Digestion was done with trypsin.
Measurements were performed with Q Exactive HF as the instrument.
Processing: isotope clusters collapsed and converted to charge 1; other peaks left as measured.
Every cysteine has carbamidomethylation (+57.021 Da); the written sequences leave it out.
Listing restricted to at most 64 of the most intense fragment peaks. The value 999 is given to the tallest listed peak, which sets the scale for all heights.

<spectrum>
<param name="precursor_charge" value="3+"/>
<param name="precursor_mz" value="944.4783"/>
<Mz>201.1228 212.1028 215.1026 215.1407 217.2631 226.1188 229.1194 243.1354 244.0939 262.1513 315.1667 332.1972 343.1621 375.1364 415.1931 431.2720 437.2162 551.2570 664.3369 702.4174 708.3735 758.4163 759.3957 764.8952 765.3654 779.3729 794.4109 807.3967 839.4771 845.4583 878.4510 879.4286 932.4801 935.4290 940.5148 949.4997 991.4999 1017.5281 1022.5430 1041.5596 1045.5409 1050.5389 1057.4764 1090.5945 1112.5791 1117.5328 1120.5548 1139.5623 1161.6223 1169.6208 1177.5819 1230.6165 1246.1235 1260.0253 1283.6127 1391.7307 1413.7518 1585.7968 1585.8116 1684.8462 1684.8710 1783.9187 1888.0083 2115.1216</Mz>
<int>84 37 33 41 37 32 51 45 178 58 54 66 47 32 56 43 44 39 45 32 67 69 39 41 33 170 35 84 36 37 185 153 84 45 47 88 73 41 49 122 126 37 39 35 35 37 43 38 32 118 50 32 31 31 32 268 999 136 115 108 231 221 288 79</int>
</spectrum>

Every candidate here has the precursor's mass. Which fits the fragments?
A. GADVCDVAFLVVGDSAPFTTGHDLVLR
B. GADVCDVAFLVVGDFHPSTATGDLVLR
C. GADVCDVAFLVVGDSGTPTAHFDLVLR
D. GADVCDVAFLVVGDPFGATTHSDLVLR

Candidate D.

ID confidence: very likely
Annotated peaks: 201.1228 -> int. DL-CO; 215.1026 -> int. DV; 229.1194 -> int. DL; 244.0939 -> b3; 315.1667 -> a4; 332.1972 -> int. AFL; 343.1621 -> b4; 375.1364 -> int. DVC; 702.4174 -> y6; 764.8952 -> y14²⁺; 839.4771 -> y7; 940.5148 -> y8; 1022.5430 -> y19²⁺; 1041.5596 -> y9; 1169.6208 -> y11; 1413.7518 -> y13; 1585.7968 -> y15; 1684.8710 -> y16; 1783.9187 -> y17; 2115.1216 -> y20